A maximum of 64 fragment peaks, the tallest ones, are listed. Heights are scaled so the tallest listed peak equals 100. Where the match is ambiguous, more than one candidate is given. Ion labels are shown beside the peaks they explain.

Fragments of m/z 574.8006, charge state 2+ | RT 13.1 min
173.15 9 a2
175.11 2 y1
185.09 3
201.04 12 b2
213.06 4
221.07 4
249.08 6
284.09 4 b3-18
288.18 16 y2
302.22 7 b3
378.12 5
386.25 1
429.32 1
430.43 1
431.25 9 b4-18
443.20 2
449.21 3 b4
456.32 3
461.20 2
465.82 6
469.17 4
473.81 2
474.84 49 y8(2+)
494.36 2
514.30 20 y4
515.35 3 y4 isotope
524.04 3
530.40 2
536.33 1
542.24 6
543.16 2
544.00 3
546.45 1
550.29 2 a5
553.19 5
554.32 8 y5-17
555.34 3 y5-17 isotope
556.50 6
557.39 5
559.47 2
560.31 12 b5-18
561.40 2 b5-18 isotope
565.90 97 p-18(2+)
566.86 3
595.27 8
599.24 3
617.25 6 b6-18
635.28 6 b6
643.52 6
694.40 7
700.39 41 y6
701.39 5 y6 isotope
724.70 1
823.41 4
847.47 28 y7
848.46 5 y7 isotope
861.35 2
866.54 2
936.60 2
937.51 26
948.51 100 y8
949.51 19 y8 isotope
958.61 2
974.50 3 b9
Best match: TVTFEGPEIR (99%)
Modifications: none | Error: -0.6 ppm | Cleavages seen: 6 of 9 | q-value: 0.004 | Organism: Homo sapiens | Measured neutral mass: 1147.587 Da | Specificity: one end was not made by the enzyme | Order taken from the database: T1-V2, E5-G6, P7-E8

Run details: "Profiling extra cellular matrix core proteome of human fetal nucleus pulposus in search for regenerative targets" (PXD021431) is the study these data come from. Species of origin: Homo sapiens. The sample: material: nucleus pulposus tissue; extract: total protein (RIPA and 2% SDS), SDS-PAGE pre-fractionated. Digestion was done with trypsin. The measurements used LTQ Orbitrap Velos as the mass spectrometer and CID for fragmentation. The fragment scans are low resolution (about ±0.5 m/z).